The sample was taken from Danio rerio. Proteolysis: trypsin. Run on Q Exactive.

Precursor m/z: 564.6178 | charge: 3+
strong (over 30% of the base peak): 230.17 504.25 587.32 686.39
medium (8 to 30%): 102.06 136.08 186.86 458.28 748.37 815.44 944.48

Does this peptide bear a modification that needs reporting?
Yep: a TMT 6/10/11-plex tag on the N-terminus.

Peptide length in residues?
It has 12 residues.

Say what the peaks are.
102.06 -> Imm-E, 230.17 -> cleaved tag, 458.28 -> b2, 504.25 -> y4, 587.32 -> b3, 686.39 -> b4, 748.37 -> y6, 815.44 -> b5, 944.48 -> b6

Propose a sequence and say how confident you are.
[+229.1629]-IDEVEEMLTNNR
Chance of being right: 0.99

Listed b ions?
b2, b3, b4, b5 and b6.